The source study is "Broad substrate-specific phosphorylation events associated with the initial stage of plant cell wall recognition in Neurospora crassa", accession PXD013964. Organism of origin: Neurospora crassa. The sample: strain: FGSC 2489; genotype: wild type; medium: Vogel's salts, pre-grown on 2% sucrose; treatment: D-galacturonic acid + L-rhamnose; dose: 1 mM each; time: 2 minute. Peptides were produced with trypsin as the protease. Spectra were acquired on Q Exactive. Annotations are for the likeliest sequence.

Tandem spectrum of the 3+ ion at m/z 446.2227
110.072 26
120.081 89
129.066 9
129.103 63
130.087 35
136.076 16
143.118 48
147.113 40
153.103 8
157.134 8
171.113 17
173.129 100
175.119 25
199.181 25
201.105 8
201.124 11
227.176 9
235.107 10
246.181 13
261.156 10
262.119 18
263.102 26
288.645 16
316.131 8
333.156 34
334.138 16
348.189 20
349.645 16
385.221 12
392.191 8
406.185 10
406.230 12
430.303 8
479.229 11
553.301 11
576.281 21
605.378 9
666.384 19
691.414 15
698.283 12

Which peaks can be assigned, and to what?
147.113 is y1 +K, 261.156 is y2 +N, 348.189 is y3 +S, 479.229 is y4 +M, 576.281 is y5 +P, 288.645 is y5²⁺, 171.113 is b2 +AV, 129.103 is y1-H2O, 130.087 is y1-NH3, 153.103 is b2-H2O, 143.118 is a2, 316.131 is internal SPM, 334.138 is internal FDA, 120.081 is imm F

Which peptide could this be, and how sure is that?
AVFDALGSPMSNK (prob. 99%)